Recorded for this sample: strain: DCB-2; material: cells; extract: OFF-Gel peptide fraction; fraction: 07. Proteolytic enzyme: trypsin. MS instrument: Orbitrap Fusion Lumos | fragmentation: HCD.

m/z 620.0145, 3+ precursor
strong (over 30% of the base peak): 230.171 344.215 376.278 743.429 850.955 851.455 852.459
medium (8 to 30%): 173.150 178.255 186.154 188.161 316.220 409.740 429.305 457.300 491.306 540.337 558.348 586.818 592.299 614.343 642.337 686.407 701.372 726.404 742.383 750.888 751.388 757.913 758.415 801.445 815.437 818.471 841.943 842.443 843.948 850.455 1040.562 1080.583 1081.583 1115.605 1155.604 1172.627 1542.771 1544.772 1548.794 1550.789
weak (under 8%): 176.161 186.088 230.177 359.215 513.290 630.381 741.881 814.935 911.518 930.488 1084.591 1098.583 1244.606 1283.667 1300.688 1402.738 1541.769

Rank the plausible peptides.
{"[TMT6plex]-NLTQGPAEGNRDK[TMT6plex]": "high, 99%"}

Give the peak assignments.
230.171 is tag ion; 344.215 is b1; 376.278 is y1; 743.429 is b5; 409.740 is y5^2; 457.300 is b2; 558.348 is b3; 686.407 is b4; 491.306 is y2; 1172.627 is y9; 429.305 is a2; 801.445 is y5-NH3; 701.372 is y11^2; 316.220 is a1; 586.818 is y9^2; 758.415 is y12^2 M+1; 540.337 is b3-H2O; 1115.605 is y8; 614.343 is p-NH3^3; 742.383 is b12^2 M+1; 642.337 is y10-NH3^2; 1040.562 is b8; 726.404 is b5-NH3; 818.471 is y5; 1155.604 is y9-NH3; 757.913 is y12^2; 1300.688 is y10; 930.488 is y6-NH3; 1098.583 is y8-NH3; 1283.667 is y10-NH3; 186.088 is internal-QG; 911.518 is b7; 630.381 is y3-NH3; 741.881 is b12^2

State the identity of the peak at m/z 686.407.
Identity of m/z 686.407: b4 - the first 4 residues (NLTQ), charge 1+.